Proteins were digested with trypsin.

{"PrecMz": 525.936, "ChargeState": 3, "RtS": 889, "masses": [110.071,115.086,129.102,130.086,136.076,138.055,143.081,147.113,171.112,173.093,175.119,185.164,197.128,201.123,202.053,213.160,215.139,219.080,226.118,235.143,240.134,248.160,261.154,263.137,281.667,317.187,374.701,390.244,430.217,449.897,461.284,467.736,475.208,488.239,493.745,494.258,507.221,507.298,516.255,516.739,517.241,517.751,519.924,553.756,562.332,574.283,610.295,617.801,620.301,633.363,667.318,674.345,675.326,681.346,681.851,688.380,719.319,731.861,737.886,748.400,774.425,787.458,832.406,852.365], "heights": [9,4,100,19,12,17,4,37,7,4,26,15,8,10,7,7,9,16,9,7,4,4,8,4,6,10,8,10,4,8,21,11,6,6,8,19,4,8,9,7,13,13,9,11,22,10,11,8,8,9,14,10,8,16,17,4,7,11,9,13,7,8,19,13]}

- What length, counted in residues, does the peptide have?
  It has 14 residues.

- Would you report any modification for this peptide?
  None to report.

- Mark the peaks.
  - y1, 175.119
- y5, 562.332
- y4, 461.284
- b6-18, 681.346
- y7, 748.400
- y13^2, 731.861
- y11^2, 610.295
- y10^2, 553.756
- y12^2, 674.345
- y3, 390.244
- y6^2, 317.187
- a2, 201.123
- precursor-18^3, 519.924
- y6, 633.363
- y12^3, 449.897
- y7^2, 374.701
- y5^2, 281.667
- y13^3, 488.239
- y8-18^2, 430.217

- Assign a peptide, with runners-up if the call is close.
  LDKINDEDATASKR
Conf.: 99%